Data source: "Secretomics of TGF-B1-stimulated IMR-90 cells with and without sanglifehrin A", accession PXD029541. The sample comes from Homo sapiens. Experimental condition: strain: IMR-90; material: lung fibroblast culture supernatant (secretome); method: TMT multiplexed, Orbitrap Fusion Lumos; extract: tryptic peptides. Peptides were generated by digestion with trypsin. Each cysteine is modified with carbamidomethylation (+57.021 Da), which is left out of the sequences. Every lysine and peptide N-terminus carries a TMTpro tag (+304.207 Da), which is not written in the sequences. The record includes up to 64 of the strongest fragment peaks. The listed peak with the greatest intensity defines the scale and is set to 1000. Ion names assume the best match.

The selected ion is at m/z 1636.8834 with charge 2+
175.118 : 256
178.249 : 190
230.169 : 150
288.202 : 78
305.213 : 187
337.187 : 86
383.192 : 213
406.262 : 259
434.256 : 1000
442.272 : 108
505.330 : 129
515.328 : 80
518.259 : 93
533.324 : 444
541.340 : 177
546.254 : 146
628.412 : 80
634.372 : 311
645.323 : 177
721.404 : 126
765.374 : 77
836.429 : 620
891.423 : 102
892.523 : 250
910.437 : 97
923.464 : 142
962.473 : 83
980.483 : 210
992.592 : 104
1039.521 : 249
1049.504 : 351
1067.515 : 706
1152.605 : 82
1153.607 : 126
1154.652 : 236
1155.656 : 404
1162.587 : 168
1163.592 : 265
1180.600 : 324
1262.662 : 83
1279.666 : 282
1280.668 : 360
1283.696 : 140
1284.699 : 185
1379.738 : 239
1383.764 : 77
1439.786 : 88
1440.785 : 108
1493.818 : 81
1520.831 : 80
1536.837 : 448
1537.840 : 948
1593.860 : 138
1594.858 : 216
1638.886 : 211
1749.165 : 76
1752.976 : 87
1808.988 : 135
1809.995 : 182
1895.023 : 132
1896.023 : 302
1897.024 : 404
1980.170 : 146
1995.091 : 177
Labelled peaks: b1+ at 434.256; b8+ at 1067.515; b5+ at 836.429; y13+ at 1536.837; b2+ at 533.324; b10+ isotope at 1280.668; b8-H2O+ at 1049.504; b9+ at 1180.600; b3+ at 634.372; b10+ at 1279.666; a1+ at 406.262; y1+ at 175.118; y7+ at 892.523; a8+ at 1039.521; y9+ at 1154.652; int PGVE at 383.192; b7+ at 980.483; intact tag at 305.213; y10+ isotope at 1284.699; int PGVEYV at 645.323; b9-H2O+ at 1162.587; int PGVEY at 546.254; b6+ at 923.464; y10+ at 1283.696; y17+ at 1895.023; a2+ at 505.330; b4+ at 721.404; y12+ isotope at 1440.785; y12+ at 1439.786; b7-H2O+ at 962.473; a9+ at 1152.605; y5+ at 628.412; y4+ at 515.328; y2+ at 288.202
Sequence: EVTSDSGSIVVSGLTPGVEYVYTIQVLR
Confidence in the match: 99%
Modifications: only the fixed ones
Mass error: +0.3 ppm
Intensity explained: 61%
Cleavages seen: 20 of 27
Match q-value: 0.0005
Organism: Homo sapiens
Order not shown by the fragments: S12-T15, G17-V18, Y20-V21, Y22-T23, Q25-V26